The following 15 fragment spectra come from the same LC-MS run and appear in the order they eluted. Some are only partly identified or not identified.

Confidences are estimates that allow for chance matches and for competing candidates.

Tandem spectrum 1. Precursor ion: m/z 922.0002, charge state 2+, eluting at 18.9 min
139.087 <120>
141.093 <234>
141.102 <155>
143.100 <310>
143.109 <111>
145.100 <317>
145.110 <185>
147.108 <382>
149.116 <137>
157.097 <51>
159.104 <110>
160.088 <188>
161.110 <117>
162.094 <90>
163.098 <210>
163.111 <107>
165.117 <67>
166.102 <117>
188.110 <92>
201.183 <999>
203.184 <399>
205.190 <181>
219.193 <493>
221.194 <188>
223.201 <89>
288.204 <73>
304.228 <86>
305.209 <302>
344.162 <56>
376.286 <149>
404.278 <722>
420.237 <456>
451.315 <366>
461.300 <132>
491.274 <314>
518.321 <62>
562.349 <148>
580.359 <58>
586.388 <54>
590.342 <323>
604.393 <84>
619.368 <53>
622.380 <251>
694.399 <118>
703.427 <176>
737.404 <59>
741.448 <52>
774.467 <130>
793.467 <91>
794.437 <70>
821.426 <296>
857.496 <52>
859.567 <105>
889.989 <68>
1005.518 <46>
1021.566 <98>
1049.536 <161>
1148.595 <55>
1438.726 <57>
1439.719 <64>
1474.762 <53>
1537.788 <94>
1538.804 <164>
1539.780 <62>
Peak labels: y1 (451.315); y3 (622.380); y4 (737.404); y5 (794.437); b1 (420.237); b2 (491.274); b3 (590.342); b4 (703.427); b5 (774.467); y7-CH4SO (1005.518); b6-CH4SO (857.496); a3 (562.349); p-CH4SO++ (889.989); whole tag (305.209)
Proposed peptides:
1. [iTRAQ8plex]-DAVLAM[Oxidation]QGN[Deamidated]GNK[iTRAQ8plex]	85%
Mass error: +5.0 ppm

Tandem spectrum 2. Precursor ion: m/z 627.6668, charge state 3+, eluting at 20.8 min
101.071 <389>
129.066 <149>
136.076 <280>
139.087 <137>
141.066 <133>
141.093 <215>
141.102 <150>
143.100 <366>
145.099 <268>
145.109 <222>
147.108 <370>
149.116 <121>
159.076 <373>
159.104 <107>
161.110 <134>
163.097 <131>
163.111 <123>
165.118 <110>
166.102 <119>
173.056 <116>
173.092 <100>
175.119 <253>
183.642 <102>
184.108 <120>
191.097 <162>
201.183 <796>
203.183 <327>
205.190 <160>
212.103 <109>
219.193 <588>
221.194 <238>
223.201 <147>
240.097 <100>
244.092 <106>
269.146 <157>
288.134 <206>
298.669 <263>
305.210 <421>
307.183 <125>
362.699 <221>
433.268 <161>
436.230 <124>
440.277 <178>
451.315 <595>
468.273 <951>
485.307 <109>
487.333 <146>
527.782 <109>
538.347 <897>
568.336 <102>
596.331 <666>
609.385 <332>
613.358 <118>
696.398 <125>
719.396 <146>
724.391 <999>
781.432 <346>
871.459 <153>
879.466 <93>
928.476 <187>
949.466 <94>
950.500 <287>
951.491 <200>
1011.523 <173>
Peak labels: y1 (451.315); y2 (538.347); y3 (609.385); y5 (781.432); b1 (468.273); b2 (596.331); b3 (724.391); b4 (871.459); b5 (928.476); b6-H2O (1011.523); a1 (440.277); a2 (568.336); a3 (696.398); internal AGN[Deamidated] (244.092); imm Q (101.071); imm Y (136.076); whole tag (305.210)
Proposed peptides:
1. [iTRAQ8plex]-YQQFGTAGN[Deamidated]ASK[iTRAQ8plex]	95%
Mass error: -5.5 ppm
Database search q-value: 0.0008

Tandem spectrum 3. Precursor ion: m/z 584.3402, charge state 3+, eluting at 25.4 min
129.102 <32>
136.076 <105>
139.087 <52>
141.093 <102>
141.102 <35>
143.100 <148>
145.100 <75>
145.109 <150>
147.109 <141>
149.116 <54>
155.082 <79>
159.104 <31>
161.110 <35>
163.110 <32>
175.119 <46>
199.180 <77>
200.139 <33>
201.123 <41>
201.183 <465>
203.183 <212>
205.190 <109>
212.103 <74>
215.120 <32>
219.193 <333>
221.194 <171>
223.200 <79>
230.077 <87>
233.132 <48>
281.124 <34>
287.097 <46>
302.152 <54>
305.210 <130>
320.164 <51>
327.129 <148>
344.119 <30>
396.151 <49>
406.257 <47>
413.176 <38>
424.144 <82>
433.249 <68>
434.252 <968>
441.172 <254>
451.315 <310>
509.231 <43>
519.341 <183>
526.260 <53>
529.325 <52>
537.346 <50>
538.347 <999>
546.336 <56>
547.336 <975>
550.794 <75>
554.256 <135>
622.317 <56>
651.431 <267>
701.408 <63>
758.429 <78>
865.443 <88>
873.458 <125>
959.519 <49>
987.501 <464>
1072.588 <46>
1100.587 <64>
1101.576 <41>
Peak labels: y1 (451.315); y2 (538.347); y3 (651.431); b1 (434.252); b2 (547.336); b4 (701.408); b5 (758.429); b6 (873.458); b7 (987.501); b8 (1100.587); b2-H2O (529.325); a1 (406.257); a2 (519.341); a8 (1072.588); internal PG (155.082); internal IS (201.123); internal PGG (212.103); internal N[Deamidated]N (230.077); internal GN[Deamidated]N (287.097); internal PGGN[Deamidated] (327.129); internal GGN[Deamidated]N (344.119); internal PGGN[Deamidated]N (441.172); internal PGGN[Deamidated]NL (554.256); whole tag (305.210)
Proposed peptides:
1. [iTRAQ8plex]-ELPGGN[Deamidated]NLISK[iTRAQ8plex]	95%
Mass error: -5.6 ppm
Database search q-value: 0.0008

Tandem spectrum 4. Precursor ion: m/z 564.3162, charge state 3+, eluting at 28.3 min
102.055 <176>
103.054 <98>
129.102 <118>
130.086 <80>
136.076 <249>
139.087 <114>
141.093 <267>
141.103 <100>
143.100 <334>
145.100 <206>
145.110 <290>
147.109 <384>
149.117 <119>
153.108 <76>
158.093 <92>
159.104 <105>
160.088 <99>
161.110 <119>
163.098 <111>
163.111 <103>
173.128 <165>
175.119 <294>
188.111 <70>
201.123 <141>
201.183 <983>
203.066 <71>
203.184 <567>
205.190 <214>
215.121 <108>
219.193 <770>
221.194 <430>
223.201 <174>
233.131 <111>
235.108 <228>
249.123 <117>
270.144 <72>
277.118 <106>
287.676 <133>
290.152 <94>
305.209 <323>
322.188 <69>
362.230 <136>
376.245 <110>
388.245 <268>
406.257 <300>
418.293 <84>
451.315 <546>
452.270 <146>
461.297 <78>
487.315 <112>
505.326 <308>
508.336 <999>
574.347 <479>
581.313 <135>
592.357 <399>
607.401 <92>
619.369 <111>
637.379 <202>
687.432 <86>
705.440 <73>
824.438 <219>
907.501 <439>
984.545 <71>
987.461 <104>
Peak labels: y1 (451.315); y2 (508.336); y3 (637.379); b1 (406.257); b2 (505.326); b3 (592.357); b4 (705.440); b6 (907.501); y3-H2O (619.369); b2-H2O (487.315); b3-H2O (574.347); b4-H2O (687.432); whole tag (305.209)
Proposed peptides:
1. [iTRAQ8plex]-TVSLSDFQ[Deamidated]GK[iTRAQ8plex]	98%
Mass error: -7.7 ppm
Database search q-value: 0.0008

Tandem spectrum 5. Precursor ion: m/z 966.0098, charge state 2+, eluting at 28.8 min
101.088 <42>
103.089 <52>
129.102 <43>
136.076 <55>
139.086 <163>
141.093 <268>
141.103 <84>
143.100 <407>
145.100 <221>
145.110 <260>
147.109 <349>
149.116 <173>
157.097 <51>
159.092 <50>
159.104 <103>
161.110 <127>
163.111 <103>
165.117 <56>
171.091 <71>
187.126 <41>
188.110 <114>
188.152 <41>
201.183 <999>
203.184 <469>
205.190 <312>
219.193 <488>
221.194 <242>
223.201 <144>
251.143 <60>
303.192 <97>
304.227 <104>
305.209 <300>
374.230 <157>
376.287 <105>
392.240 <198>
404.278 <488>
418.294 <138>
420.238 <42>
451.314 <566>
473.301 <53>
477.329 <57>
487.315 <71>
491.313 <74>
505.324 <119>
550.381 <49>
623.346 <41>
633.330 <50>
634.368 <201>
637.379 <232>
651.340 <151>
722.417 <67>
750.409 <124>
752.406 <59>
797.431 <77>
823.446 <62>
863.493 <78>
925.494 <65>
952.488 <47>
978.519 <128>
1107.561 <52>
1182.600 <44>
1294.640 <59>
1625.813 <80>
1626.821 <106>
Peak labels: y1 (451.314); y3 (637.379); y4 (752.406); y5 (823.446); y6 (952.488); b1 (404.278); b2 (491.313); b3 (651.340); b4 (750.409); b5 (863.493); b6 (978.519); b7 (1107.561); b2-H2O (473.301); b3-H2O (633.330); a1 (376.287); a3 (623.346); a4 (722.417); whole tag (305.209)
Proposed peptides:
1. [iTRAQ8plex]-VSC[Carbamidomethyl]VIDEADGEK[iTRAQ8plex] selected as M+1	99%
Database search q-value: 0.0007

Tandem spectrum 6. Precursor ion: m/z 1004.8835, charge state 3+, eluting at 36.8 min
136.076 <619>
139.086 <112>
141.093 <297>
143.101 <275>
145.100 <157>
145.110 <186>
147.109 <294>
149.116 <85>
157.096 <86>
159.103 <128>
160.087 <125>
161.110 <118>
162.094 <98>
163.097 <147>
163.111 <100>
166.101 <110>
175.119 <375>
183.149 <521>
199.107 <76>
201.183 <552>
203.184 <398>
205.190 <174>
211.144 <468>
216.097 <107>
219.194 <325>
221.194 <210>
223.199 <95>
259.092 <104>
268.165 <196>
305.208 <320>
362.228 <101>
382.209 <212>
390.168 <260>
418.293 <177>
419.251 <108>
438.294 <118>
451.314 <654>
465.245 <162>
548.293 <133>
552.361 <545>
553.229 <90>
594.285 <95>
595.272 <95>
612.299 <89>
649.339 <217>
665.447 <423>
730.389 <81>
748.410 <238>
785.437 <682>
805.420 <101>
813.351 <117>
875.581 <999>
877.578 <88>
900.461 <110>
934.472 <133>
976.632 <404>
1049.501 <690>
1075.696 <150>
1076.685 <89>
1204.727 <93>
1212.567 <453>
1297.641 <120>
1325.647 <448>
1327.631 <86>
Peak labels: y1 (451.314); y2 (552.361); y3 (665.447); y5 (875.581); y5++ (438.294); y6 (976.632); y7 (1075.696); y8 (1204.727); b1 (362.228); b2 (419.251); b3 (548.293); b4 (649.339); b5 (748.410); b6 (805.420); b7 (934.472); b8 (1049.501); b9 (1212.567); b10 (1325.647); b5-H2O (730.389); a10 (1297.641); internal VG (157.096); internal LP-CO (183.149); internal TP (199.107); internal LP (211.144); internal NT (216.097); internal PLG (268.165); internal PLGN (382.209); internal PLGNTE (612.299); imm Y (136.076); whole tag (305.208)
Proposed peptides:
1. [iTRAQ8plex]-GGETVGEDYLPLGNTEVTPIITK[iTRAQ8plex] selected as M+1	95%
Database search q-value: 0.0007

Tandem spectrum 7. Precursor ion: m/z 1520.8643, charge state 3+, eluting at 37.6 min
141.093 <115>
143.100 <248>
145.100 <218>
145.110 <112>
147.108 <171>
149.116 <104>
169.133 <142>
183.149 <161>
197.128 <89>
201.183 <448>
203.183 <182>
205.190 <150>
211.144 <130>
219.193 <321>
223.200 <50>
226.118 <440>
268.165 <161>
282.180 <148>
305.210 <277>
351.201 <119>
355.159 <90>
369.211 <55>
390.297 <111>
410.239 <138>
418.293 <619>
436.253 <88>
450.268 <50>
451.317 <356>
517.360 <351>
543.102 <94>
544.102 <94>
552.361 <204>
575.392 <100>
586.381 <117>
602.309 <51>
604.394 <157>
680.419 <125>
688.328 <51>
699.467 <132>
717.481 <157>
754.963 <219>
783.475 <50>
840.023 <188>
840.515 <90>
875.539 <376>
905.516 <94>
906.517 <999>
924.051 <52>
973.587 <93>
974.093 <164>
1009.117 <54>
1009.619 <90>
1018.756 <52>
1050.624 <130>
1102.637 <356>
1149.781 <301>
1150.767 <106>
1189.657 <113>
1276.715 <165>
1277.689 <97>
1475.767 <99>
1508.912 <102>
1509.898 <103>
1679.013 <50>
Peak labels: y1 (451.317); y2 (552.361); y3 (680.419); y5 (906.517); y7 (1102.637); y8 (1189.657); y9 (1276.715); y11 (1475.767); b1 (418.293); b2 (517.360); b3 (604.394); b4 (717.481); b5 (1149.781); b5++ (575.392); b8 (1508.912); b8++ (754.963); b9++ (783.475); b10 (1679.013); b10++ (840.023); b11++ (875.539); b12++ (924.051); b13++ (973.587); b14++ (1009.117); b3-H2O (586.381); b4-H2O (699.467); b15-H2O++ (1050.624); a1 (390.297); internal PV-CO (169.133); internal PI-CO (183.149); internal PV (197.128); internal PI (211.144); internal PQ (226.118); internal APV (268.165); internal IAP (282.180); internal PEQ (355.159); internal PVAT (369.211); internal QPIA (410.239); internal PQPI (436.253); whole tag (305.210); b13++ M+1 (974.093); b14++ M+1 (1009.619)
Proposed peptides:
1. [iTRAQ8plex]-IVSIK[iTRAQ8plex]PFN[Deamidated]GIAPVATVSSASTPQPIAQSSPVPEQTK[iTRAQ8plex]	95%
Mass error: +2.0 ppm
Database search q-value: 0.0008

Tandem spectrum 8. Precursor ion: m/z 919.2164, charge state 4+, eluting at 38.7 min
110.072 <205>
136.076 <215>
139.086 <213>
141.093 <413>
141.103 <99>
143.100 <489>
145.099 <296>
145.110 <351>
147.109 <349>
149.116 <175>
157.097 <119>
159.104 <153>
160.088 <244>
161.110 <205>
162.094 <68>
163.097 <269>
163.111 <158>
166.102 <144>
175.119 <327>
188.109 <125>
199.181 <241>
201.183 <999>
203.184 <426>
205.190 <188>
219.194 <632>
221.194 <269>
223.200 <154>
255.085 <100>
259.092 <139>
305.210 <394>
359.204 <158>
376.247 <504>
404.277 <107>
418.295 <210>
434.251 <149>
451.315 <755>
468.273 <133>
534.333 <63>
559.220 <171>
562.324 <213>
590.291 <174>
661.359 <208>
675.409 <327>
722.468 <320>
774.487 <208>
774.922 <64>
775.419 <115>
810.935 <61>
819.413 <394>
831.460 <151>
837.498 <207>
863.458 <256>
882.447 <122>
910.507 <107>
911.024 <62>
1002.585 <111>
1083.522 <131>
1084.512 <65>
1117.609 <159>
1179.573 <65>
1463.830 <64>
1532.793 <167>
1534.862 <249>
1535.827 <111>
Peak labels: y1 (175.119); y3 (359.204); y7 (882.447); y9 (1083.522); b1 (376.247); b8 (1179.573); b8++ (590.291); imm H (110.072); imm Y (136.076)
Proposed peptides:
1. [iTRAQ8plex]-AAEYMTHAPLGSLNSVGGVITDVNSFNYVSPR selected as M+3	50%
2. [iTRAQ8plex]-AAEYMTHAPLGSLN[Deamidated]SVGGVITDVNSFNYVSPR selected as M+2	5%

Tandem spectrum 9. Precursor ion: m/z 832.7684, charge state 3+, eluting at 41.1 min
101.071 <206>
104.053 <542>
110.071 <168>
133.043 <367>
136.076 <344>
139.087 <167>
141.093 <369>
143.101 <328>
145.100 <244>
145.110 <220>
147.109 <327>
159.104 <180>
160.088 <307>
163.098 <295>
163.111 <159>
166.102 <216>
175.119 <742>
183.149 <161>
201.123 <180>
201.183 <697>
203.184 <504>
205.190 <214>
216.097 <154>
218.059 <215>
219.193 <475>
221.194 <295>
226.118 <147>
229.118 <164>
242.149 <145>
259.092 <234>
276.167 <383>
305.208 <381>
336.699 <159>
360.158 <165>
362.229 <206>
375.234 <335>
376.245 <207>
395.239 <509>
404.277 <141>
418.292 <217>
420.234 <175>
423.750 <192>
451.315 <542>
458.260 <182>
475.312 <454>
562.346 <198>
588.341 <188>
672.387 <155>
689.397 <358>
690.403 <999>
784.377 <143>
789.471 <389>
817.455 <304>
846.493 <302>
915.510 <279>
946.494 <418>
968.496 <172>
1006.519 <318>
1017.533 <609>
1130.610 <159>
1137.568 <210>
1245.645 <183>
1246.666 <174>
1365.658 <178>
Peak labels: y1 (175.119); y2 (276.167); y3 (375.234); y5 (588.341); y6 (689.397); y7 (817.455); y8 (946.494); y9 (1017.533); y10 (1130.610); y11 (1245.645); b1 (362.229); b2 (475.312); b3 (562.346); b4 (690.403); b5 (789.471); b6 (846.493); b7 (1006.519); b8 (1137.568); b10 (1365.658); b4-H2O (672.387); internal IS (201.123); internal SQ (216.097); internal GC[Carbamidomethyl] (218.059); internal LD (229.118); internal MLD (360.158); imm Q (101.071); imm M (104.053); imm C(cam) (133.043); whole tag (305.208)
Proposed peptides:
1. [iTRAQ8plex]-GISQVGC[Carbamidomethyl]MLDIAEQTNVVTR selected as M+1	99%
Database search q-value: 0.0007

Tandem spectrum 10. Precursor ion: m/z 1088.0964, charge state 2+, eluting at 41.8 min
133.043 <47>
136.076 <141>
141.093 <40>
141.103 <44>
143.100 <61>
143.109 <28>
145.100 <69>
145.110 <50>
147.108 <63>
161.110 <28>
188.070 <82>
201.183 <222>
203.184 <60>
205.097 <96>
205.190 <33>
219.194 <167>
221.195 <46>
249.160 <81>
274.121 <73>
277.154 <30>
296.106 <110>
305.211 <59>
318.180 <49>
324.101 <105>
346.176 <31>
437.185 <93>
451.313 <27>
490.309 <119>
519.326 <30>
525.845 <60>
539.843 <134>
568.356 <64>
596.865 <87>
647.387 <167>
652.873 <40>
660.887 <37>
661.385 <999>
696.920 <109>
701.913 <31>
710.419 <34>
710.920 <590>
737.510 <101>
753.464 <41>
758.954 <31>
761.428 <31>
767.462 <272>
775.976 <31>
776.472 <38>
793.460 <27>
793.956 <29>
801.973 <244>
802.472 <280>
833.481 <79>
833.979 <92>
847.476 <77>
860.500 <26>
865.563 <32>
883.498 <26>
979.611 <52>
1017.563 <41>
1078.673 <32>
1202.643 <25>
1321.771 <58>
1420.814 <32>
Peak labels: y1 (205.097); y2 (318.180); b1 (737.510); b2 (865.563); b3 (979.611); b4 (1078.673); b6++ (596.865); b7 (1321.771); b7++ (661.385); b8++ (710.920); b9++ (767.462); b10++ (847.476); b7-NH3++ (652.873); b8-H2O++ (701.913); b9-NH3++ (758.954); internal YI-CO (249.160); internal LC[Carbamidomethyl] (274.121); internal YI (277.154); internal C[Carbamidomethyl]Y-CO (296.106); internal C[Carbamidomethyl]Y (324.101); internal LC[Carbamidomethyl]Y (437.185); imm C(cam) (133.043); imm Y (136.076); whole tag (305.211)
Proposed peptides:
1. [iTRAQ8plex]-K[iTRAQ8plex]QNVGGEVLC[Carbamidomethyl]YIW selected as M+1	99%
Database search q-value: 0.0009

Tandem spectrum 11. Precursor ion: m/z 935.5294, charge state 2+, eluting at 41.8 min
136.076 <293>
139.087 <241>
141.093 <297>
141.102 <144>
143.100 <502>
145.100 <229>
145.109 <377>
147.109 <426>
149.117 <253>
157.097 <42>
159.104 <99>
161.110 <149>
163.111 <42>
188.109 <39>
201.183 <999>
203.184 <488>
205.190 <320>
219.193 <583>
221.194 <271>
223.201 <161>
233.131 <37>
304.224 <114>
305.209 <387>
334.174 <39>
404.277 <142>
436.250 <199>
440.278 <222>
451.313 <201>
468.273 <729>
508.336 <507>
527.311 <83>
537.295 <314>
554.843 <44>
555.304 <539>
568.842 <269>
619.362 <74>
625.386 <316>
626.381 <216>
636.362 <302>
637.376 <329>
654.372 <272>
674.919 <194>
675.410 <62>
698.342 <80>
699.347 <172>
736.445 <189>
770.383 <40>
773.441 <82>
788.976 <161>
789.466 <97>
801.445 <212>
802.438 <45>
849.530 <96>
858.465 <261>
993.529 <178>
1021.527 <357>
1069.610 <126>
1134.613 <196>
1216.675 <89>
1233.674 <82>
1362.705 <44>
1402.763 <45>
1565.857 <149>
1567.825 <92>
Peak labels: y1 (451.313); y2 (508.336); y3 (637.376); y4 (736.445); y5 (849.530); y7 (1069.610); y8 (1216.675); y10 (1402.763); b1 (468.273); b2 (555.304); b3 (654.372); b4 (801.445); b5 (858.465); b6 (1021.527); b7 (1134.613); b8 (1233.674); b9 (1362.705); b2-H2O (537.295); b3-H2O (636.362); a1 (440.278); a2 (527.311); a3 (626.381); a4 (773.441); a6 (993.529); internal SVF (334.174); imm Y (136.076); whole tag (305.209)
Proposed peptides:
1. [iTRAQ8plex]-YSVFGYLVQ[Deamidated]GK[iTRAQ8plex]	99%
Mass error: -2.9 ppm
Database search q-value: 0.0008

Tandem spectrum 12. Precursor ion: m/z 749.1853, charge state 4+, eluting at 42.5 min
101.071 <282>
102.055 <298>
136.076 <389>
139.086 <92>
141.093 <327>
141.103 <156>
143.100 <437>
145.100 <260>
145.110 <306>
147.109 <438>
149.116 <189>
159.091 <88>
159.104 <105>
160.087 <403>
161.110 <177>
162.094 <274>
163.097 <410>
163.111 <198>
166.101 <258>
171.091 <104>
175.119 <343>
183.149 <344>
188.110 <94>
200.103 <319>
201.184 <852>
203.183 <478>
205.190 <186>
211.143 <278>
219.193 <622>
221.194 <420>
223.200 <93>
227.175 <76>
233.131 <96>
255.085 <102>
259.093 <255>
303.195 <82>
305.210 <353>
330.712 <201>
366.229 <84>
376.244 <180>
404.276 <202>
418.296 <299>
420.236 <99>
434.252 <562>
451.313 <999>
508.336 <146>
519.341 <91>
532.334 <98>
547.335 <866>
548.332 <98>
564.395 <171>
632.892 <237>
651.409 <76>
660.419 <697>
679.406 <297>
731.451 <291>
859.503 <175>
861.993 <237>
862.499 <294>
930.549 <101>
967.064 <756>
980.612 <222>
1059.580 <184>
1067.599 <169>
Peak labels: y1 (175.119); y9 (980.612); y11++ (632.892); y15++ (861.993); y17++ (967.064); b1 (434.252); b2 (547.335); b3 (660.419); b4 (731.451); b5 (859.503); b6 (930.549); b7 (1059.580); a2 (519.341); imm Q (101.071); imm E (102.055); whole tag (305.210); y15++ M+1 (862.499)
Proposed peptides:
1. [iTRAQ8plex]-EILAQAEPITEIDRQPVNILLVGR selected as M+2	90%
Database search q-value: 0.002

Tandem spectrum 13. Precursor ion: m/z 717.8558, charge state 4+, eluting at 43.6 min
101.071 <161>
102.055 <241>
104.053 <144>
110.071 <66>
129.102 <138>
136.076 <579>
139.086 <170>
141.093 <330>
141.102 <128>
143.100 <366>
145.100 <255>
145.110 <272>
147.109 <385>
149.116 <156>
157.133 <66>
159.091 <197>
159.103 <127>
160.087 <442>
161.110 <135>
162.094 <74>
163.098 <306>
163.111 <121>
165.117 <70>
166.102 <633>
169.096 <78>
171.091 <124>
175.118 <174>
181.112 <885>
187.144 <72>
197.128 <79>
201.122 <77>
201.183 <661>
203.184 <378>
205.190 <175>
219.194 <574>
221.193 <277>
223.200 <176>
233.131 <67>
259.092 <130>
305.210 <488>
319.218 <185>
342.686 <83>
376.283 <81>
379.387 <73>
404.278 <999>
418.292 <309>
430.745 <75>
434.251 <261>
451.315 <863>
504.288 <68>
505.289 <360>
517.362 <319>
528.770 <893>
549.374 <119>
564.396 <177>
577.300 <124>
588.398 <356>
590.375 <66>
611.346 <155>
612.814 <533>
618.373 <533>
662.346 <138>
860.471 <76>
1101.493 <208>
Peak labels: b4++ (342.686); b8++ (528.770); b9++ (577.300); b10++ (612.814); b11++ (662.346); y2-H2O (201.122); imm E (102.055); imm H (110.071); imm Y (136.076); whole tag (305.210)
Proposed peptides:
1. [iTRAQ8plex]-ANHGLSGDPAVEANSYIDYAINALS selected as M+2	20%
2. [iTRAQ8plex]-ANHGLSGDPAVEANSYIDYAIN[Deamidated]ALS selected as M+1	20%
3. [iTRAQ8plex]-ANHGLSGDPAVEAN[Deamidated]SYIDYAINALS selected as M+1	15%

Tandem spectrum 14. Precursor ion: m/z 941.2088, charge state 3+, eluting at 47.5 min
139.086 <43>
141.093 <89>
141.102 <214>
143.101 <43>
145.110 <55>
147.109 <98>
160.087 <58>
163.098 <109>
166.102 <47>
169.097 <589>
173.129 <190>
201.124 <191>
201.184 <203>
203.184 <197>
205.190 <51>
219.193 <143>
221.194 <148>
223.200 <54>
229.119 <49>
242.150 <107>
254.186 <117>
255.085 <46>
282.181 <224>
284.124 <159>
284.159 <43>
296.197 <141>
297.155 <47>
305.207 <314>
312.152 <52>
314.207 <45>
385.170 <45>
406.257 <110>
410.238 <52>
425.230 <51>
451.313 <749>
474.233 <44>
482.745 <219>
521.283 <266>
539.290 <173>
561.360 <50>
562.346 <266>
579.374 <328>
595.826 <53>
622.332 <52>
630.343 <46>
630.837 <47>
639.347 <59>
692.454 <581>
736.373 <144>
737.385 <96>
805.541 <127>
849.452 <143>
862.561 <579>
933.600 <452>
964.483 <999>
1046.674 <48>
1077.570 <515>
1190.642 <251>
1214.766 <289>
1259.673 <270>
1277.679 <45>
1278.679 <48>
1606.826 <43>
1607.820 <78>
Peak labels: y1 (451.313); y2 (579.374); y3 (692.454); y4 (805.541); y5 (862.561); y6 (933.600); y7 (1046.674); y9 (1214.766); b1 (406.257); b2 (521.283); b3 (622.332); b4 (736.373); b5 (849.452); b6 (964.483); b7 (1077.570); b8 (1190.642); b9 (1277.679); b12 (1606.826); y2-H2O (561.360); y2-NH3 (562.346); b9-H2O (1259.673); internal PA-CO (141.102); internal PA (169.097); internal LS-CO (173.129); internal LS (201.124); internal LD (229.119); internal LQ (242.150); internal PAI (282.181); internal DPA (284.124); internal ILS-H2O (296.197); internal ILS (314.207); internal TDPA (385.170); internal PAIAG (410.238); b9 M+1 (1278.679); b12 M+1 (1607.820)
Proposed peptides:
1. [iTRAQ8plex]-TDTNLDILSLTDPAIAGILQK[iTRAQ8plex] selected as M+1	99%
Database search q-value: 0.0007

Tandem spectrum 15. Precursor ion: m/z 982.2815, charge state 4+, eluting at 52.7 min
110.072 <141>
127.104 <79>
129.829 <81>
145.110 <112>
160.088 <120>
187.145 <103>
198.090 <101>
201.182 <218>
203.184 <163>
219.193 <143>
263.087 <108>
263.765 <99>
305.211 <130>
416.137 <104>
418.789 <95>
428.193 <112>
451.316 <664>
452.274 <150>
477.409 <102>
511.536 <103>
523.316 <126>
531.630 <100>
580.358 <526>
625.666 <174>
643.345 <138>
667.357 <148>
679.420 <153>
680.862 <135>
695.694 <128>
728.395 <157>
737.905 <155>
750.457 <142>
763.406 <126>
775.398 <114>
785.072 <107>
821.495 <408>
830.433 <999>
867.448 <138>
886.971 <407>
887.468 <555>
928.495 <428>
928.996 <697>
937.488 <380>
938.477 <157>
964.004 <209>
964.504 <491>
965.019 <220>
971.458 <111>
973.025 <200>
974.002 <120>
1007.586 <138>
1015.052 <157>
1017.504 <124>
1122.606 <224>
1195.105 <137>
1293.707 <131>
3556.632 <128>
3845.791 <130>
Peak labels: y1 (451.316); y2 (580.358); y3 (679.420); y4 (750.457); y5 (821.495); y7 (1007.586); y11 (1293.707); b1 (452.274); b2 (523.316); b6 (867.448); b7 (938.477); b9 (1122.606); b11++ (680.862); b14++ (830.433); b15++ (886.971); b16++ (937.488); b17++ (973.025); b12-H2O++ (728.395); b16-H2O++ (928.495); b17-H2O++ (964.004); imm H (110.072); whole tag (305.211); b15++ M+1 (887.468); b16-H2O++ M+1 (928.996); b17-H2O++ M+1 (964.504)
Proposed peptides:
1. [iTRAQ8plex]-FAAGTDAIAHTLADLTATGTTTIIGGGDSVAAVEK[iTRAQ8plex] selected as M+1	99%
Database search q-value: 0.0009

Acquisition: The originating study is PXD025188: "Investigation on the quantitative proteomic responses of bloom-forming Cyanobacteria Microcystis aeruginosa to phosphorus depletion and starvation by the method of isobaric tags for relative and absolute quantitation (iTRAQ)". The sample was obtained from Microcystis aeruginosa. Conditions of this sample: strain: FACHB-905; material: cells; medium: BG-11 with varied phosphorus; time: 7 days; mixed conditions: phosphorus 5.4 mg/L (2 replicates), 0.054 mg/L (3 replicates), 0 mg/L (3 replicates); fraction: SCX fraction 6. Proteins were subjected to digestion with trypsin. The measurements used Q Exactive HF as the mass spectrometer and HCD for fragmentation.